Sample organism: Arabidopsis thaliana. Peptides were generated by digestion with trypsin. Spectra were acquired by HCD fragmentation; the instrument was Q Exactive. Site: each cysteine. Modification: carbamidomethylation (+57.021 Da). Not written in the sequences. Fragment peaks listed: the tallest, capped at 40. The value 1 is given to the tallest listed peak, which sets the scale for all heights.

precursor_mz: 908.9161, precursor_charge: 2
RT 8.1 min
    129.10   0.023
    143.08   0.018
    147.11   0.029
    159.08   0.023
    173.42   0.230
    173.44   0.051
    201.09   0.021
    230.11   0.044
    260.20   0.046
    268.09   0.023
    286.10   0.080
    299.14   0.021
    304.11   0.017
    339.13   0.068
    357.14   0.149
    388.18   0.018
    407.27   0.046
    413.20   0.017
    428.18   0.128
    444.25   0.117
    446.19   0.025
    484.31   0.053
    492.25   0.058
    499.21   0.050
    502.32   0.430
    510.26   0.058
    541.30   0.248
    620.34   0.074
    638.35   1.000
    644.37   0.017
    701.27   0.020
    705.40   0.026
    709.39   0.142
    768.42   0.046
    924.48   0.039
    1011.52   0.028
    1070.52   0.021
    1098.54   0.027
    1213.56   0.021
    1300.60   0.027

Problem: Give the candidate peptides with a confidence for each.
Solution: ESSAAASDSSSQAPPPAEK
Match confidence: 99%
Competing matches: none

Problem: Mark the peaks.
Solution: 638.35 y6, 541.30 y5, 357.14 b4-H2O, 709.39 y7, 428.18 b5-H2O, 444.25 y4, 286.10 b3-H2O, 620.34 y6-H2O, 492.25 internal-PPPAE, 499.21 b6-H2O, 230.11 internal-SAA, 924.48 y9, 147.11 y1, 1011.52 y10, 1098.54 y11, 1300.60 y13, 446.19 b5, 159.08 internal-SA, 129.10 y1-H2O, 201.09 internal-AE, 701.27 b8-H2O, 143.08 internal-AA, 304.11 b3

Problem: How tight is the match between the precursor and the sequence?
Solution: We calculate m/z 908.9134, so the error is +3.0 ppm.